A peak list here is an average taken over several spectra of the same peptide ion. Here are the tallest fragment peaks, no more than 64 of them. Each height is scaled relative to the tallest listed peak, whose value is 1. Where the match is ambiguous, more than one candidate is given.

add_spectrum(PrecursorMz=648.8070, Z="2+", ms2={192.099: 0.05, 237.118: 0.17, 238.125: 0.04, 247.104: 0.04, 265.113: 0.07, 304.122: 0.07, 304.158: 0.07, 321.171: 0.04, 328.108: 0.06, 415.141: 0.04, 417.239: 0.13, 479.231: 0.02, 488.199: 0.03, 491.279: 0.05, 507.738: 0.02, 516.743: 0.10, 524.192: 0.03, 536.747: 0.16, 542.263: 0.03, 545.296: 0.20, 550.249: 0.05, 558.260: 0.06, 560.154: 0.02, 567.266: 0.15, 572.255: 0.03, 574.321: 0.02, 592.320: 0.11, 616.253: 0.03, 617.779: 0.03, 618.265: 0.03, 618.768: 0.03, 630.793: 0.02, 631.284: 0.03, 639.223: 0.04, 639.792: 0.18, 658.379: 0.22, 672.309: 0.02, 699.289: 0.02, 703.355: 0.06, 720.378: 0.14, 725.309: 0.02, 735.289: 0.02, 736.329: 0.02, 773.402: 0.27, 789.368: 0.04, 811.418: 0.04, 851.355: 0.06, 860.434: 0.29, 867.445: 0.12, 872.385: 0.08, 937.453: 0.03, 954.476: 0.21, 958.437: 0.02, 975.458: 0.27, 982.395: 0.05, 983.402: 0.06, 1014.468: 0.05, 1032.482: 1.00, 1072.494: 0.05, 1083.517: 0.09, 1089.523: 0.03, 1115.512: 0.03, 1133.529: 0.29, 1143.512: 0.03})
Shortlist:
1. YTGN[Deamidated]SDLQLER [very high]
Modifications: deamidation on N4
Calculated mass: 1295.5994 Da
Cleavages seen: 9 of 10
Source protein: Tubulin beta-6 chain (TUBB6, Q41783)
Taxon: Zea mays
Order not shown by the fragments: E10-R11
Marked peaks:
304.158  y(2)
417.239  y(3)
545.296  y(4)
658.379  y(5)
773.402  y(6)
860.434  y(7)
975.458  y(8)
1032.482  y(9)
516.743  y(9)++
1133.529  y(10)
567.266  y(10)++
265.113  b(2)
524.192  b(5)
639.223  b(6)
958.437  y(8)-NH3
479.231  y(8)-H2O++
1014.468  y(9)-H2O
507.738  y(9)-H2O++
1115.512  y(10)-H2O
558.260  y(10)-H2O++
247.104  b(2)-H2O
304.122  b(3)-H2O
237.118  a(2)
639.792  precursor-H2O++
238.125  a(2) M+1

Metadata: Sample: Zea mays. Fragmentation technique: CID.